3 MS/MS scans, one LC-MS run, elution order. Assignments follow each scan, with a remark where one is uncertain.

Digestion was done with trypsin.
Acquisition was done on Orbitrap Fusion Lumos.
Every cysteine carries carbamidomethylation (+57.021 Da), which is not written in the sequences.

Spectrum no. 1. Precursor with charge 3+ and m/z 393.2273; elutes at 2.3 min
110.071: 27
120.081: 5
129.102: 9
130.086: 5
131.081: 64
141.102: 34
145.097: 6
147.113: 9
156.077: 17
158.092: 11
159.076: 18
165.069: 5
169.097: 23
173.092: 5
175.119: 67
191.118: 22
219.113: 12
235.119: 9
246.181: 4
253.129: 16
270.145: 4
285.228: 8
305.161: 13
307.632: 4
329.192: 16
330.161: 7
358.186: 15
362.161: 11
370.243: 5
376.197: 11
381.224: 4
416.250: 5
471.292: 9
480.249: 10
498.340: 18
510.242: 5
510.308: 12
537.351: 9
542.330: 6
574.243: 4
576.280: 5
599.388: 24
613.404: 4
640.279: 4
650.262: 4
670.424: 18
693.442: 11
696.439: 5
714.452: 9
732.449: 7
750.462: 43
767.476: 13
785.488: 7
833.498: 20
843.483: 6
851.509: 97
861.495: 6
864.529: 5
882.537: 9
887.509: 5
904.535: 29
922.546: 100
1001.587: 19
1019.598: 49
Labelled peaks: no assignments
Call: no reliable match

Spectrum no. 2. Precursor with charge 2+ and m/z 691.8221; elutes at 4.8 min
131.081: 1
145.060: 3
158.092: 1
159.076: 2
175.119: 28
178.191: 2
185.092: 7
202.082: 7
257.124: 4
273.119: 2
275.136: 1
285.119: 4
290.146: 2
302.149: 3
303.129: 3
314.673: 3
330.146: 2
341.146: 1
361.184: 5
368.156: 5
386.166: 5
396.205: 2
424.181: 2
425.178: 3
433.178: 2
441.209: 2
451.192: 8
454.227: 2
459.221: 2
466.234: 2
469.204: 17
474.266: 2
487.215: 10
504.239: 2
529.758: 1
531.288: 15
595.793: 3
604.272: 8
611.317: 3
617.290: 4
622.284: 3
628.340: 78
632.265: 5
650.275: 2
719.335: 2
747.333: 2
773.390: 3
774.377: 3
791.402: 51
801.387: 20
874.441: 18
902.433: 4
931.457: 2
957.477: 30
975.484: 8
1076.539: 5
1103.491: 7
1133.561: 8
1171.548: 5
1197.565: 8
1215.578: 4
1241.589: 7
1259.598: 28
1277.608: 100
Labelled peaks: no assignments
Call: unknown

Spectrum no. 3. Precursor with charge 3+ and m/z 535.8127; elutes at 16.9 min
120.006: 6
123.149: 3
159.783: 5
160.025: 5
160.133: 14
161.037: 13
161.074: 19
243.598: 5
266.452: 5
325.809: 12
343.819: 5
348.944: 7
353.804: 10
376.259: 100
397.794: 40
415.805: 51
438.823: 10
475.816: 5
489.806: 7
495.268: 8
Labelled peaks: no assignments
Call: no confident match